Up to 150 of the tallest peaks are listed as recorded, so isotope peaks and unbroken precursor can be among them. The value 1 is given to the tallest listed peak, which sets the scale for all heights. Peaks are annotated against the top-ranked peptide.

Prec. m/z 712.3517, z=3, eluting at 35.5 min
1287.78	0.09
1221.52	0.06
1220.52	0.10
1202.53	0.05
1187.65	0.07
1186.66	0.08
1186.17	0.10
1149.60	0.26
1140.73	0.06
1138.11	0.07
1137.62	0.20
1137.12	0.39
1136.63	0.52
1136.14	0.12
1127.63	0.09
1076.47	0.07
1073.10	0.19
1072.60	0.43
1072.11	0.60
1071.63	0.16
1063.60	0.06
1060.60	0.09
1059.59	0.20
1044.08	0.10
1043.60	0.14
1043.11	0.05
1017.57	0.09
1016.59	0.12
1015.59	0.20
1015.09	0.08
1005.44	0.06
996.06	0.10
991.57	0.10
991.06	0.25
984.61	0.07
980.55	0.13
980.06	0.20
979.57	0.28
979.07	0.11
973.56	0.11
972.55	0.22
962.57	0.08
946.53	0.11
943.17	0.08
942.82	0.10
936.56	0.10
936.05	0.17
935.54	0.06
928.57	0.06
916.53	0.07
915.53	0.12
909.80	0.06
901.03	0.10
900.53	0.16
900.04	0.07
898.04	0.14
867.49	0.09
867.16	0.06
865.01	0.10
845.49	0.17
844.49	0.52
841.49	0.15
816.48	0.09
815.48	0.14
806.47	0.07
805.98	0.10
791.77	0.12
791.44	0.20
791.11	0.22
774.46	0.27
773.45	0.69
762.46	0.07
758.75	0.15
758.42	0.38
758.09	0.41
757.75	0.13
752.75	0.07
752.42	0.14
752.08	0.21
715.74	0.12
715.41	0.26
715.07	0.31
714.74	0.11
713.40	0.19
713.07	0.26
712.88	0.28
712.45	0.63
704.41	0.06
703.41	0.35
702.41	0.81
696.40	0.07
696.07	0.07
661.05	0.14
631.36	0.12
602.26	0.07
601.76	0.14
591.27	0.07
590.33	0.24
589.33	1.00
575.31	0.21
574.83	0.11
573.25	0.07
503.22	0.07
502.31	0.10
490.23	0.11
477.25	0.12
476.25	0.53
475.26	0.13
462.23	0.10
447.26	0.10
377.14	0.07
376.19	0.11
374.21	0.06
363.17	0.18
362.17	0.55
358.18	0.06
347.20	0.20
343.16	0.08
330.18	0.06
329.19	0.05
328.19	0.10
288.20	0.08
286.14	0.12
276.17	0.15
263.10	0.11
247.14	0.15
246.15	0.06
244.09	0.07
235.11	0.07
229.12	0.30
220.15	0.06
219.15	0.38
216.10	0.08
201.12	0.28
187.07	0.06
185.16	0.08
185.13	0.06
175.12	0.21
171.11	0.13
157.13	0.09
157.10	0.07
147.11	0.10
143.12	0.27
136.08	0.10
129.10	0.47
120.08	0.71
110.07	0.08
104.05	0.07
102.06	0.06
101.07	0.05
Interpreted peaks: 175.12 (y1); 246.15 (y2); 347.20 (y3); 476.25 (y4); 589.33 (y5); 702.41 (y6); 773.45 (y7); 844.49 (y8); 915.53 (y9); 972.55 (y10); 1059.59 (y11); 171.11 (b2); 286.14 (b3); 343.16 (b4); 490.23 (b5); 1005.44 (b11); 1076.47 (b12); 1220.52 (b14); 330.18 (y3-NH3); 143.12 (a2); 462.23 (a5); 216.10 (int. GAS); 244.09 (int. DGA); 102.06 (imm. E); 120.08 (imm. F); 477.25 (y4 M+1); 590.33 (y5 M+1); 703.41 (y6 M+1); 704.41 (y6 M+2); 774.46 (y7 M+1); 845.49 (y8 M+1); 916.53 (y9 M+1); 973.56 (y10 M+1); 1060.60 (y11 M+1); 1221.52 (b14 M+1)
Candidate: GIDGFTGANDGASGAAAILETAR, 99%
Calculated mass: 2134.0291 Da
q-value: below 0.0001
Protein: Peptidase M28 (Amuc_0134, B2ULT4)
Protein positions: 130-152
Protein's organism: Akkermansia muciniphila
Residues whose order the peaks leave open: G1-I2, T6-G11
Likely also present: VFDLVEGGASAASLREKVSLLAEKAQR, 4+, precursor 711.90. Ions: 247.14 (b2); 362.17 (b3); 374.21 (y3); 475.26 (b4); 631.36 (y5); 1015.59 (y9)

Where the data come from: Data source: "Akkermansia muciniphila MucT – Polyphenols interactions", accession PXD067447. organism=Akkermansia muciniphila ATCC BAA-835. Conditions of this sample: strain: MucT (ATCC BAA-835); material: cells; medium: basal medium; treatment: vehicle control; time: 21 h. The protease used was trypsin. Note that the data were acquired on Orbitrap Exploris 480 with HCD fragmentation.